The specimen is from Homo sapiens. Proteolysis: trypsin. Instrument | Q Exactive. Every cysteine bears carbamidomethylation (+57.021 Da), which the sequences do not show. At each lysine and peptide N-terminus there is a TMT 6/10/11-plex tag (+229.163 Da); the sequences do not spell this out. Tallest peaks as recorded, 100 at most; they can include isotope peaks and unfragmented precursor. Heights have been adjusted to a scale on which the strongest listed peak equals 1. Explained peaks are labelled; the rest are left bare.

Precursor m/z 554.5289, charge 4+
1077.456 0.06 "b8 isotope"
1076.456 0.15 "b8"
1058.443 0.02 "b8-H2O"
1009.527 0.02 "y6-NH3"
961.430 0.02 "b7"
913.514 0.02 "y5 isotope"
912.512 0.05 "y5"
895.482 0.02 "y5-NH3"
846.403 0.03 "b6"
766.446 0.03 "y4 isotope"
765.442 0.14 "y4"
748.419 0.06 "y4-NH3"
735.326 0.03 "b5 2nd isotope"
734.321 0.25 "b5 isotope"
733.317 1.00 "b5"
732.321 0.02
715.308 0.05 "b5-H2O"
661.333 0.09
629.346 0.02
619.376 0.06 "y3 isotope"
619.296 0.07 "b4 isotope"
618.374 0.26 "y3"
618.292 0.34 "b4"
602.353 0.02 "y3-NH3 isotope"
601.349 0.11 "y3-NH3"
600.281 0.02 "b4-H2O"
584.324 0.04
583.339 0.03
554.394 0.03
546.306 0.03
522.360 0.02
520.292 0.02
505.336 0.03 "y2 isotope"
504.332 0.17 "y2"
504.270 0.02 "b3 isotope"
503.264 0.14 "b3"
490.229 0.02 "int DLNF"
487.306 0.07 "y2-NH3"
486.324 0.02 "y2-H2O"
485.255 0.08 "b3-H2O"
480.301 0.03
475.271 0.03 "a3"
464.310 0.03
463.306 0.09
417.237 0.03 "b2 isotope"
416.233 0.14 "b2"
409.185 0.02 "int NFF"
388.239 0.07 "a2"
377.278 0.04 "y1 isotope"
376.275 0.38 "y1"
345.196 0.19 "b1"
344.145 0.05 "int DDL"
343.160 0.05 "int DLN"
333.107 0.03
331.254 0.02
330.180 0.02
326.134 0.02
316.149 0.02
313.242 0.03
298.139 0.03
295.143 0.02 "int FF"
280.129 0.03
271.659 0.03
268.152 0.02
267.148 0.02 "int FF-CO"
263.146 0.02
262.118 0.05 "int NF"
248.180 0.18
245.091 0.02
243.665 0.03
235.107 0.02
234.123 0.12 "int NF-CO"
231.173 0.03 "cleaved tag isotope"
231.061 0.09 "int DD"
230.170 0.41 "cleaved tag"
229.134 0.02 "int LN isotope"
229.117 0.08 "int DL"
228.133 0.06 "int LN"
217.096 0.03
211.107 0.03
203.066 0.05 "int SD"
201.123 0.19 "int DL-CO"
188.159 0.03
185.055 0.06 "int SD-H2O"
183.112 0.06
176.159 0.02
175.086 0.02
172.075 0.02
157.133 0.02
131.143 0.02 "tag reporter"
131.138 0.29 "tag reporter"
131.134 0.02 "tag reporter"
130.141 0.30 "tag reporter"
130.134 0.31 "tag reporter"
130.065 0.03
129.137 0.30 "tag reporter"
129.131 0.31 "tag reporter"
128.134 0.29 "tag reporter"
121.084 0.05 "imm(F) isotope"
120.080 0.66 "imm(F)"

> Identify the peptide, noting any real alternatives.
{"DASDDLDDLNFFNQK": "secure, 99%"}

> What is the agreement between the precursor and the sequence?
The calculated m/z equals 554.5284; accordingly, the error equals +0.8 ppm.

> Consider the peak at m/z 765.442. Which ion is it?
Identity of m/z 765.442: y4 - the last 4 residues (FNQK), charge 1+.